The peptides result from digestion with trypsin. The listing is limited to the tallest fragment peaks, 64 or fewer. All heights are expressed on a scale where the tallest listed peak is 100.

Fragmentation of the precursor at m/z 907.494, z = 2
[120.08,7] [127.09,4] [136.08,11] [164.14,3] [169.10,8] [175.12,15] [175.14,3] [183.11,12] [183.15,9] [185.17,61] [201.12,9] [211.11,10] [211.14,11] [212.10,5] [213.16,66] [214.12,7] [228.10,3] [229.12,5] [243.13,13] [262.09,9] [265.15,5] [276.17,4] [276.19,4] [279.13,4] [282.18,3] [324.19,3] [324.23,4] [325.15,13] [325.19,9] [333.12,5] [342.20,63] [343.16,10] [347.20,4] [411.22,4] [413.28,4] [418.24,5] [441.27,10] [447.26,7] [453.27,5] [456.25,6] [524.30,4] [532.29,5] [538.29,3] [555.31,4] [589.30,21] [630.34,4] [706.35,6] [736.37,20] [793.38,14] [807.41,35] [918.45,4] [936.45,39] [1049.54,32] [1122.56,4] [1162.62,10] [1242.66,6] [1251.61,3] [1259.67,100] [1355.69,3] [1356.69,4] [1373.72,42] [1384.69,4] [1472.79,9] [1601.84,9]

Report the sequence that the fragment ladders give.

In neutral form, the 2+ precursor at m/z 907.494 has a mass of 1812.973 Da.

y series (read from the C-terminus; start 19.018, water plus a proton):
y1 175.12: +156.10 = R
y2 276.17: +101.05 = T
y3 347.20: +71.03 = A
y4 418.24: +71.04 = A
y5 532.29: +114.05 = N
y6 589.30: +57.01 = G
y7 736.37: +147.07 = F
y8 807.41: +71.04 = A
y9 936.45: +129.04 = E
y10 1049.54: +113.09 = L/I
y11 1162.62: +113.08 = L/I
y12 1259.67: +97.05 = P
y13 1373.72: +114.05 = N
y14 1472.79: +99.07 = V
y15 1601.84: +129.05 = E
Gap between the last y ion and the whole peptide (MH+): 212.14 = perhaps L/I + V (order unknown)

The b ladder begins at 1.007 (a proton) and is read from the N-terminus:
b2 213.16: +212.15 = perhaps L/I + V (order unknown)
b3 342.20: +129.04 = E
b4 441.27: +99.07 = V
b5 555.31: +114.04 = N

These singly charged ions give only part of the sequence: [212.15 Da]EVNPLLEAFGNAATR. Leu and Ile weigh the same, so both are written L.

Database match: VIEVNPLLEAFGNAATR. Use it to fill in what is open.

VI accounts for the 212.15 gap (calc. 212.152).
The peptide's calculated mass is 1812.973 Da.

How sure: 99%
Marked peaks: imm. F at 120.08, y1 at 175.12, internal-PL-28 at 183.15, a2 at 185.17, internal-EV-28 at 201.12, internal-EV-18 at 211.11, internal-PL at 211.14, internal-NP at 212.10, b2 at 213.16, internal-VN at 214.12, internal-EV at 229.12, internal-IE at 243.13, y2 at 276.17, b3-18 at 324.19, internal-PLL at 324.23, internal-EVN-18 at 325.15, internal-NPL at 325.19, b3 at 342.20, internal-EVN at 343.16, y3 at 347.20, a4 at 413.28, y4 at 418.24, b4 at 441.27, internal-PLLE at 453.27, internal-IEVN at 456.25, y5 at 532.29, b5-17 at 538.29, b5 at 555.31, y6 at 589.30, y12(2+) at 630.34, y7 at 736.37, y8 at 807.41, y9-18 at 918.45, y9 at 936.45, y10 at 1049.54, y11 at 1162.62, y12-17 at 1242.66, y12 at 1259.67, y13-17 at 1356.69, y13 at 1373.72, y14 at 1472.79, y15 at 1601.84